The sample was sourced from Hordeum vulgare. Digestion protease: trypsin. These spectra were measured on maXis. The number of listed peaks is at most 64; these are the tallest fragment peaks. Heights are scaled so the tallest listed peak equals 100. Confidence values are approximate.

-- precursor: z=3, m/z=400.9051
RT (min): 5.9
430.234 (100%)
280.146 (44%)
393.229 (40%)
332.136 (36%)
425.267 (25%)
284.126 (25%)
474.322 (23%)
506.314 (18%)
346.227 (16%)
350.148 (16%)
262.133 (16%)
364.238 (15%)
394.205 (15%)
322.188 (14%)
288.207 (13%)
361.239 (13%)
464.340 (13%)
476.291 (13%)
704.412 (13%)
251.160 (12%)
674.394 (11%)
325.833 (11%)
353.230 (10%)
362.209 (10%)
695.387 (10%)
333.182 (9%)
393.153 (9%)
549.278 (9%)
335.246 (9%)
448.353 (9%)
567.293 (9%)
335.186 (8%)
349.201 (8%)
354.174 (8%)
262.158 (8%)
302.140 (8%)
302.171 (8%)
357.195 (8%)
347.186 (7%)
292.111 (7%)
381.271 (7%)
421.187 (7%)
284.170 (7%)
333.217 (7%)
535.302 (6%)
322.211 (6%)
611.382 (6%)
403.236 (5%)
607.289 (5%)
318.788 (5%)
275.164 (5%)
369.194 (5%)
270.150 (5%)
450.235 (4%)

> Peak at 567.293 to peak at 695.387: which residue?
The difference is 128.094, which corresponds to lysine (K), residue mass 128.095.

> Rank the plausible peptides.
AAHLLKHPDAK
Confidence in the match: good, 90%
Alternatives: -

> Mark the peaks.
262.133  b3-H2O
280.146  b3
284.126  PDA internal
322.188  AHL internal
333.182  y3
350.148  HPD internal
364.238  HLL internal
393.229  b4
421.187  HPDA internal
430.234  y4
506.314  b5
549.278  y5-H2O
567.293  y5
695.387  y6

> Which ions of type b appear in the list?
b3, b4 and b5.